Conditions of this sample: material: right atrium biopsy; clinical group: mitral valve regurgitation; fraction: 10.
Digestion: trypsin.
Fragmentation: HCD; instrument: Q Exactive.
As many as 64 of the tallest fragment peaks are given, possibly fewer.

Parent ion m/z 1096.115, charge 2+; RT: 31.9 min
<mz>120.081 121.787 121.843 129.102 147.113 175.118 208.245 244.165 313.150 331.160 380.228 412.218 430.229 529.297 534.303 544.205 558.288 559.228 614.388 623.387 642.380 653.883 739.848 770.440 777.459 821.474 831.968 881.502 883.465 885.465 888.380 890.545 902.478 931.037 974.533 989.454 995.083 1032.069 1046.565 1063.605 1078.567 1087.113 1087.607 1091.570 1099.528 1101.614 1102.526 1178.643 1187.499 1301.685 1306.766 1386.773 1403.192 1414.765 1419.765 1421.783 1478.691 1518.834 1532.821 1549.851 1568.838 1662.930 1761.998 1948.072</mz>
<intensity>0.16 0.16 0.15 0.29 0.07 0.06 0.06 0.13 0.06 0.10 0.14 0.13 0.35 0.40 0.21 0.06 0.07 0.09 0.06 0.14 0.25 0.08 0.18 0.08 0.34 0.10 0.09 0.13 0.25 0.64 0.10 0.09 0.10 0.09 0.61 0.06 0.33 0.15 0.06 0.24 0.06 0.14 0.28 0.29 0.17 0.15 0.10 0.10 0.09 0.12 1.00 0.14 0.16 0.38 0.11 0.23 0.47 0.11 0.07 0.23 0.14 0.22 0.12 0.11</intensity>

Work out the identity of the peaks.
y1+ +K: 147.11
y2+ +P: 244.17
y6+: 623.39
y8+ +PG: 777.46
y9+ +L: 890.55
y12+ +PYR: 1306.77
y12++: 653.88
y13+ +D: 1421.78
y14+ +Q: 1549.85
y15+ +I: 1662.93
y15++: 831.97
y16+ +V: 1762.00
y16++: 881.50
y17++ +V: 931.04
y18++ +K: 995.08
b3+ +SDK: 331.16
b4+ +V: 430.23
b5+ +V: 529.30
b6+ +I: 642.38
b7+ +Q: 770.44
b8+ +D: 885.47
b11+ +PYR: 1301.69
b12+ +L: 1414.77
b14+ +PG: 1568.84
b18+: 1948.07
b18++: 974.53
y1-H2O+: 129.10
y14-NH3+: 1532.82
b3-H2O+: 313.15
b4-H2O+: 412.22
a6+: 614.39
a12+: 1386.77
p-H2O++: 1087.11
p-NH3++: 1087.61
internal-PPGK: 380.23
internal-PGPPGK: 534.30

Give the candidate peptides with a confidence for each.
SDKVVIQDPYRLPGPPGKPK
Certainty: 0.99
Runners-up: none

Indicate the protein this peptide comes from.
Titin (TTN, Q8WZ42), residues 16514 to 16533.

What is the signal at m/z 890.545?
m/z 890.545 represents y9+, namely the last 9 residues (LPGPPGKPK), charge 1+.

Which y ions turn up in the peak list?
y1, y2, y6, y8, y9, y12, y13, y14, y15, y16, y17 and y18.